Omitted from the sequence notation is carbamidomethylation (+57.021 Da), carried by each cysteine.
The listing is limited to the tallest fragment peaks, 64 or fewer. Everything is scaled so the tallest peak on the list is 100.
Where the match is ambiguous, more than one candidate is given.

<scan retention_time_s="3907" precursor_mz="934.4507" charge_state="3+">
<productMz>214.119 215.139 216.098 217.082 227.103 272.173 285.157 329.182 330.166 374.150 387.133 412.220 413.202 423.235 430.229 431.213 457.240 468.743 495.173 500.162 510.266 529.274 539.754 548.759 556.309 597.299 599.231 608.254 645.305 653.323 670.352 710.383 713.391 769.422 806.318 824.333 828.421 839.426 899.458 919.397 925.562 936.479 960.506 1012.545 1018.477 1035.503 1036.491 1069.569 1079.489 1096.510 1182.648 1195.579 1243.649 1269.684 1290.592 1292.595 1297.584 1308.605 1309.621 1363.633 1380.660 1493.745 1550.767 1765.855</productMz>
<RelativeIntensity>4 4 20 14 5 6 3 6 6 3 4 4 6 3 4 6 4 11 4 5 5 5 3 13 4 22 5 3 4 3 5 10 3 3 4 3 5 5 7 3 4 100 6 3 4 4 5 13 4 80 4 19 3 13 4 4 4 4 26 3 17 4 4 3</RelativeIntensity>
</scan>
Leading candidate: SQ[+0.9840]LTYDDIVNTGLANVCPEISSFTR
ID confidence: probable
Modified residues: deamidation on Q2
Molecular formula: C120H189N31O44S
Precursor error: +2.8 ppm
Matched intensity: 77%
Cleavages seen: 17 of 24
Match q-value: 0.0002
Protein match: Photosystem II extrinsic protein O (psbO, P10549)
Species: Synechocystis sp.
Residues the ladder does not order: S1-Q2, Y5-D7, I8-V9, N10-T11, F23-R25
Interpreted peaks:
m/z 214.12: VN internal
m/z 215.14: LT internal
m/z 216.10: NT internal
m/z 217.08: b2
m/z 227.10: PE internal
m/z 285.16: ANV internal
m/z 330.17: b3
m/z 374.15: NVC internal
m/z 387.13: CPE internal
m/z 413.20: b4-H2O
m/z 423.24: y3
m/z 431.21: b4
m/z 468.74: y8 2+
m/z 495.17: TYDD internal
m/z 510.27: y4
m/z 539.75: y9-H2O 2+
m/z 548.76: y9 2+
m/z 597.30: y5
m/z 710.38: y6
m/z 806.32: b7-H2O
m/z 824.33: b7
m/z 839.43: y7
m/z 919.40: b8-H2O
m/z 936.48: y8
m/z 1018.48: b9-H2O
m/z 1036.49: b9
m/z 1079.49: y9-NH3
m/z 1096.51: y9
m/z 1195.58: y10
m/z 1290.59: b12-H2O
m/z 1292.60: y11-NH3
m/z 1308.61: b12
m/z 1309.62: y11
m/z 1363.63: y12-NH3
m/z 1380.66: y12
m/z 1493.75: y13
m/z 1550.77: y14
m/z 1765.86: y16

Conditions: Taxonomy: Synechocystis sp. PCC 6803 substr. GT-I. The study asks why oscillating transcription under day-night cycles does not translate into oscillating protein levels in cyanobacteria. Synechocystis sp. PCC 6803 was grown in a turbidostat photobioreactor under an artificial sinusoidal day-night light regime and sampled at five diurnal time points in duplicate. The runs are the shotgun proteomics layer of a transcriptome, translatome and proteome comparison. Sample details: strain: PCC 6803 substrain GT-I; material: cells; medium: BG-11; setting: turbidostat photobioreactor, artificial day-night light regime, 7% CO2. Enzyme used for proteolysis: trypsin. Peptides were fragmented with HCD and the spectra were recorded on Q Exactive HF.